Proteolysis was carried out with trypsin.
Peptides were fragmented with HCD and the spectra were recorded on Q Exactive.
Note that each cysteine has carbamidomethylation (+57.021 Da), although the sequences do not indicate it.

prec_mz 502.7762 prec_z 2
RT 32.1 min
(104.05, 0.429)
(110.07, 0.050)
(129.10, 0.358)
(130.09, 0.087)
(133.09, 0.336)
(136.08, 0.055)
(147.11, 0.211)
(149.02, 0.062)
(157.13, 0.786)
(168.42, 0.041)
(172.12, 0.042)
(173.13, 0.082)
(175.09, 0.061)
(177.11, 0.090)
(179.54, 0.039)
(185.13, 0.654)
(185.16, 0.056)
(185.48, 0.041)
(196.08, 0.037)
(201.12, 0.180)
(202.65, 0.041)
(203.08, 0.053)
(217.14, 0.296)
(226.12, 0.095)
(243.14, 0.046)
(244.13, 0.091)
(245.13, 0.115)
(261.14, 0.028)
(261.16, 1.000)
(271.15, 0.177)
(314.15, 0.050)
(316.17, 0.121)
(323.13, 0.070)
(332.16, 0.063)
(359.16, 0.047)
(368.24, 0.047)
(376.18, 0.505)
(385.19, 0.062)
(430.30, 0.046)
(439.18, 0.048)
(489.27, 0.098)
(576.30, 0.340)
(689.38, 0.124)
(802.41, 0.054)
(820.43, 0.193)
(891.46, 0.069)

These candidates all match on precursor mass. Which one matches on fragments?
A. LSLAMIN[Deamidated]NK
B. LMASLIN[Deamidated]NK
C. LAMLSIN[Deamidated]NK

It is C, LAMLSIN[Deamidated]NK.

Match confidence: 98%
Fragment assignments:
mz,ion
147.11,y1 +K
261.16,y2 +N
376.18,y3 +N[Deamidated]
489.27,y4 +I
576.30,y5 +S
689.38,y6 +L
820.43,y7 +M
891.46,y8 +A
185.13,b2 +LA
316.17,b3 +M
129.10,y1-H2O
130.09,y1-NH3
243.14,y2-H2O
244.13,y2-NH3
359.16,y3-NH3
802.41,y7-H2O
157.13,a2
173.13,LS-CO internal
175.09,AM-CO internal
201.12,LS internal
203.08,AM internal
217.14,ML-CO internal
245.13,ML internal
314.15,MLS-H2O internal
332.16,MLS internal
104.05,imm(M)